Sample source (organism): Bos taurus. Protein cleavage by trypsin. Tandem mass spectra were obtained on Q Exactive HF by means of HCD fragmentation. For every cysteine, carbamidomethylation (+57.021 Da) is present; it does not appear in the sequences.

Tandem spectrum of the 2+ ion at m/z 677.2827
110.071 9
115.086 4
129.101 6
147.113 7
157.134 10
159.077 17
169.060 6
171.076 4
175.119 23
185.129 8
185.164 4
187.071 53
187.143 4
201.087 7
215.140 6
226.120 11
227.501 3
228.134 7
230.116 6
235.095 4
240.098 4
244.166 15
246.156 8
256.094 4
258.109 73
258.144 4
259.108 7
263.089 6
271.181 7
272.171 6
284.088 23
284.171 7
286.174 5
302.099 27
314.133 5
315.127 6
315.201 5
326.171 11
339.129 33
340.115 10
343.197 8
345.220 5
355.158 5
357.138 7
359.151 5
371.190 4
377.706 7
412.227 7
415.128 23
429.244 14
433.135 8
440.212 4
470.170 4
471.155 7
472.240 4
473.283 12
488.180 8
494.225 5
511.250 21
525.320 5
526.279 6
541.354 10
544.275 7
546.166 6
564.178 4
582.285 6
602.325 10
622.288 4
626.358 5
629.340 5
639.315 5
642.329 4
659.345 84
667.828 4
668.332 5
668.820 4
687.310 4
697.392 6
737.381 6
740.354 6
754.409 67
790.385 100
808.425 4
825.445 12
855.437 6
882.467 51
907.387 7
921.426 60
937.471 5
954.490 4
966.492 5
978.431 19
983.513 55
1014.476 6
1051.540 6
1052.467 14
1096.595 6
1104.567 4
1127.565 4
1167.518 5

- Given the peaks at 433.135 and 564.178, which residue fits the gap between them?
  The gap is 131.043, which matches methionine (M), residue mass 131.040.

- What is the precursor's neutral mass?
  From (m/z − 1.00728) × 2 we get 1352.551 Da.

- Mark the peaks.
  {"175.12": "y1", "246.16": "y2", "345.22": "y3", "473.28": "y4", "602.33": "y5", "659.35": "y6", "790.39": "y7", "921.43": "y8", "1052.47": "y9", "187.07": "b2", "302.10": "b3", "433.14": "b4", "564.18": "b5", "169.06": "b2-H2O", "284.09": "b3-H2O", "415.13": "b4-H2O", "546.17": "b5-H2O", "159.08": "a2", "315.13": "internal GEQ"}

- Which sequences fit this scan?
  EGDMMMGEQVAR [secure, 99%]
Another precursor seems to contribute: GEALTGAPLDNAPK (2+, m/z 677.36): y1 147.11, y2 244.17, b3 258.11, y3 315.20, b4 371.19, y4 429.24, b5 472.24, y5 544.28, y7 754.41, y8 825.45, y9 882.47, y10 983.51, y11 1096.60